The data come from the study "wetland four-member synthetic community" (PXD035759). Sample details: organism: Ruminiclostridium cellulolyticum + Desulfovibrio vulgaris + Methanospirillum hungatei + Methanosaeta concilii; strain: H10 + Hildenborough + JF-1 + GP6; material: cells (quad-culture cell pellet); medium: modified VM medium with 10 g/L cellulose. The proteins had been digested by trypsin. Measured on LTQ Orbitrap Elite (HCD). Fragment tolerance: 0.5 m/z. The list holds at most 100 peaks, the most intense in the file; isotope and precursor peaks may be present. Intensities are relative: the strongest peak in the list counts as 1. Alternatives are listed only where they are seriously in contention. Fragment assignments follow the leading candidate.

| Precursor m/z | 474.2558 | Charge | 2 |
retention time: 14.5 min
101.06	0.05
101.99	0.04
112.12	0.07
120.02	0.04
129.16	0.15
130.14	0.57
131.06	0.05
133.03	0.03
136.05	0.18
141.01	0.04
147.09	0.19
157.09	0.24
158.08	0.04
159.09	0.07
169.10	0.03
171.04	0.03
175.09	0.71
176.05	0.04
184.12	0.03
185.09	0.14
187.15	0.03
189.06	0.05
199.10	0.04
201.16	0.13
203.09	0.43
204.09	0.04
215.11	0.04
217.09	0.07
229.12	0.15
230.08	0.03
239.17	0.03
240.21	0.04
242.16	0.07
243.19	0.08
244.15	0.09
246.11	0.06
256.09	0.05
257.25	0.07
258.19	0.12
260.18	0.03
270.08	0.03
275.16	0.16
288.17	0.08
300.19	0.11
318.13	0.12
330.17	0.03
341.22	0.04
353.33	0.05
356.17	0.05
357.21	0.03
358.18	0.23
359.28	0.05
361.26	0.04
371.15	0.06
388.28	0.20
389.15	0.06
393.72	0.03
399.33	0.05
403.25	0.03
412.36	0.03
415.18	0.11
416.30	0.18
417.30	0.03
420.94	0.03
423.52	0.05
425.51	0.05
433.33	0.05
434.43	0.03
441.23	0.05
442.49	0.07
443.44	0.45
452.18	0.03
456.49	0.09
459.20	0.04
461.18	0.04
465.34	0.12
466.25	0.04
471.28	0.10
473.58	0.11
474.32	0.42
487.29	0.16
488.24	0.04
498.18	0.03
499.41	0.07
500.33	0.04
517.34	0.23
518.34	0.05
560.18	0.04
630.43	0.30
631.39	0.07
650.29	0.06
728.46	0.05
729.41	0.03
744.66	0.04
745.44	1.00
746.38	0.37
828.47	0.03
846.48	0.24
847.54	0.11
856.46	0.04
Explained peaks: 147.09 = y1 +K | 275.16 = y2 +Q | 388.28 = y3 +L | 517.34 = y4 +E | 630.43 = y5 +I | 745.44 = y6 +D | 846.48 = y7 +T | 203.09 = b2 +TT | 318.13 = b3 +D | 560.18 = b5 +IE | 129.16 = y1-H2O | 130.14 = y1-NH3 | 258.19 = y2-NH3 | 828.47 = y7-H2O | 185.09 = b2-H2O | 300.19 = b3-H2O | 175.09 = a2 | 465.34 = p-H2O²⁺ | 389.15 = y3 isotope | 518.34 = y4 isotope | 631.39 = y5 isotope | 746.38 = y6 isotope | 847.54 = y7 isotope
Rank 1: TTDIELQK
Match probability: 0.99
Modifications: none; Calculated mass: 946.4971 Da; Precursor mass error: -0.1 ppm; Matched intensity: 50%; Backbone bonds with an ion: 7 of 7; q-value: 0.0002; Protein: ATP-dependent Clp protease ATP-binding subunit ClpX (clpX, B8I8F6); Residues: 102-109; Order not fixed by the main ion series: none